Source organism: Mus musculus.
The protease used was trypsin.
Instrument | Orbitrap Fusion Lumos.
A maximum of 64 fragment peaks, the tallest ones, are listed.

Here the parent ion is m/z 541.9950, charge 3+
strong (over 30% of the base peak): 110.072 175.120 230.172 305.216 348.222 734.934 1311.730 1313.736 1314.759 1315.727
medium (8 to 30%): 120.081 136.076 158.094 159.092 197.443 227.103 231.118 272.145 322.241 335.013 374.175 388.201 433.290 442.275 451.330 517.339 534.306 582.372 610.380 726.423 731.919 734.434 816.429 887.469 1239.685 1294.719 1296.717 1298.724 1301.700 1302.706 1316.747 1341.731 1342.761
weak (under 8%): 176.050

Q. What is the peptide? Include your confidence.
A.
1) [+304.2071]-K[+304.2071]AGPAWMVR	0.99

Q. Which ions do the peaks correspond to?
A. 158.09: y1-NH3 | 159.09: imm W | 175.12: y1 | 305.22: intact tag | 388.20: y3-NH3 | 433.29: b3++ | 517.34: b5++ | 610.38: b6++ | 816.43: y7 | 887.47: y8

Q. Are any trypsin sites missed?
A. 1, after K1.